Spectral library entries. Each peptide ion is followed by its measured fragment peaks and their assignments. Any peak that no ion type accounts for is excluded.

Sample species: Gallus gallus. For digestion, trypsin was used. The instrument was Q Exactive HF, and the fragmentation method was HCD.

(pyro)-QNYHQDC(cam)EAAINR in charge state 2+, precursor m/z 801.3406
1427.567; 3 <b12+> | 1313.511; 6 <b11+> | 1200.440; 15 <b10+> | 1129.398; 13 <b9+> | 1076.477; 100 <y9+> | 1059.455; 30 <y9-NH3+> | 948.419; 86 <y8+> | 931.393; 6 <y8-NH3+> | 929.317; 6 <b7+> | 833.394; 53 <y7+> |
792.825; 4 <parent-NH3++> | 769.290; 24 <b6+> | 752.263; 4 <b6-NH3+> | 673.364; 15 <y6+> | 654.262; 31 <b5+> | 637.240; 3 <b5-NH3+> | 626.264; 7 <a5+> | 544.320; 31 <y5+> | 543.231; 22 <internal NYHQ> | 526.205; 61 <b4+> |
509.181; 3 <b4-NH3+> | 498.210; 83 <a4+> | 473.283; 22 <y4+> | 402.245; 17 <y3+> | 385.217; 5 <y3-NH3+> | 381.152; 6 <internal HQD> | 301.129; 11 <internal YH> | 289.161; 29 <y2+> | 272.135; 18 <y2-NH3+> | 266.125; 15 <internal HQ> |
226.083; 4 <b2+> | 175.119; 50 <y1+> | 158.092; 5 <y1-NH3+> | 136.076; 58 <Imm-Y>
How sure: high, 99%

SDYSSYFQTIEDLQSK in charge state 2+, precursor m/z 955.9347
1545.756; 3 <y13+> | 1458.713; 6 <y12+> | 1371.679; 7 <y11+> | 1208.618; 20 <y10+> | 1191.609; 2 <y10-H2O+ iso1> | 1190.612; 2 <y10-H2O+> | 1061.550; 10 <y9+> | 1044.524; 9 <y9-NH3+> | 1043.544; 3 <y9-H2O+> | 933.490; 19 <y8+> |
719.358; 16 <y6+> | 701.351; 4 <y6-H2O+> | 685.244; 4 <b6-H2O+> | 590.316; 13 <y5+> | 572.303; 2 <y5-H2O+> | 522.179; 6 <b5-H2O+> | 475.288; 13 <y4+> | 453.162; 5 <b4+> | 435.152; 9 <b4-H2O+> | 377.183; 2 <internal FQT> |
366.130; 16 <b3+> | 362.204; 10 <y3+> | 358.161; 3 <internal IED> | 348.120; 5 <b3-H2O+> | 345.177; 7 <y3-NH3+> | 344.193; 6 <y3-H2O+> | 338.135; 5 <a3+> | 276.135; 4 <internal FQ> | 251.103; 13 <internal YS> | 245.076; 3 <internal ED> |
242.150; 2 <internal LQ> | 234.145; 14 <y2+> | 233.092; 4 <internal YS-H2O> | 229.119; 2 <internal DL> | 223.108; 7 <internal YS-CO> | 203.066; 11 <b2+> | 175.071; 4 <a2+> | 147.113; 5 <y1+> | 136.076; 100 <Imm-Y> | 130.086; 3 <y1-NH3+> |
129.102; 6 <y1-H2O+> | 120.081; 7 <Imm-F>
How sure: high, 99%

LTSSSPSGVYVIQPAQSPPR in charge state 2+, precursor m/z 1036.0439
1682.898; 5 <y16+> | 1595.856; 49 <y15+> | 1498.798; 11 <y14+> | 1411.771; 14 <y13+> | 1354.744; 9 <y12+> | 1255.679; 67 <y11+> | 1092.614; 32 <y10+> | 993.548; 50 <y9+> | 880.464; 50 <y8+> | 863.440; 7 <y8-NH3+> |
862.450; 4 <y8-H2O+> | 816.411; 4 <b9+> | 798.398; 7 <b9-H2O+> | 752.404; 100 <y7+> | 735.383; 5 <y7-NH3+> | 655.355; 4 <y6+> | 603.314; 14 <internal PSGVYV> | 504.245; 13 <internal PSGVY> | 458.225; 9 <b5-H2O+> | 456.258; 17 <y4+> |
371.192; 6 <b4-H2O+> | 369.225; 27 <y3+> | 352.199; 7 <y3-NH3+> | 341.182; 20 <internal PSGV> | 302.171; 4 <b3+> | 284.160; 17 <b3-H2O+> | 272.172; 4 <y2+> | 242.114; 10 <internal PSG> | 224.103; 3 <internal PSG-H2O> | 215.139; 17 <b2+> |
197.128; 8 <b2-H2O+> | 189.087; 4 <internal TS> | 187.144; 10 <a2+> | 185.092; 7 <internal SP> | 175.119; 7 <y1+> | 171.076; 4 <internal TS-H2O> | 157.097; 4 <internal GV>
How sure: high, 99%

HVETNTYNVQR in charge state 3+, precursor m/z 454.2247
780.397; 3 <y6+> | 682.316; 9 <b6+> | 679.351; 13 <y5+> | 664.305; 9 <b6-H2O+> | 662.324; 2 <y5-NH3+> | 654.318; 2 <a6+> | 581.268; 12 <b5+> | 563.256; 4 <b5-H2O+> | 553.270; 1 <a5+> | 516.289; 50 <y4+> |
499.262; 10 <y4-NH3+> | 467.225; 7 <b4+> | 449.215; 7 <b4-H2O+> | 402.246; 14 <y3+> | 385.220; 2 <y3-NH3+> | 366.177; 8 <b3+> | 348.167; 8 <b3-H2O+> | 303.177; 12 <y2+> | 286.151; 10 <y2-NH3+> | 278.114; 3 <internal YN> |
237.135; 24 <b2+> | 229.116; 1 <internal VE> | 228.134; 2 <internal VQ> | 216.098; 1 <internal TN> | 214.118; 2 <internal NV> | 209.139; 16 <a2+> | 201.123; 1 <internal VE-CO> | 198.087; 2 <internal TN-H2O> | 186.123; 5 <internal NV-CO> | 175.119; 21 <y1+> |
158.092; 3 <y1-NH3+> | 136.075; 100 <Imm-Y>
How sure: high, 99%